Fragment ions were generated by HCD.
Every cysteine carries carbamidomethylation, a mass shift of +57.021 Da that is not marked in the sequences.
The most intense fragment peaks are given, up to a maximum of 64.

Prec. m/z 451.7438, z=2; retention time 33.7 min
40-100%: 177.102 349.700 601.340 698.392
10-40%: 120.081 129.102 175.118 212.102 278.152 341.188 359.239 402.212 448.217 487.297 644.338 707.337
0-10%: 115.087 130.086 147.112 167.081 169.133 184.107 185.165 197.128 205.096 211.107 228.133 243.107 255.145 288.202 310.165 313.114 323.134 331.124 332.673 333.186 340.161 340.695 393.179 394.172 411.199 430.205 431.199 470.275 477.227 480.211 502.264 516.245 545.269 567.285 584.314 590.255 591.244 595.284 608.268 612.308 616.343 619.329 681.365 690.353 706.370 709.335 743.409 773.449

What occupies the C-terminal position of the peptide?
R, that is, arginine.

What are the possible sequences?
GFPNQALR, 0.99

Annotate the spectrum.
- 120.081: imm(F)
- 175.118: y_1
- 177.102: a_2
- 184.107: PN-CO internal
- 205.096: b_2
- 212.102: PN internal
- 243.107: NQ internal
- 288.202: y_2
- 340.161: PNQ internal
- 341.188: y_6-NH3^2+
- 349.700: y_6^2+
- 359.239: y_3
- 411.199: PNQA internal
- 470.275: y_4-NH3
- 487.297: y_4
- 584.314: y_5-NH3
- 601.340: y_5
- 681.365: y_6-NH3
- 698.392: y_6

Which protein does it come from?
Cyclin-dependent kinase 20 (CDK20, Q8IZL9), residues 43 to 50.

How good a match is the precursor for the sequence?
Calculated m/z 451.7458 implies an error of -4.4 ppm.

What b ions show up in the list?
b2.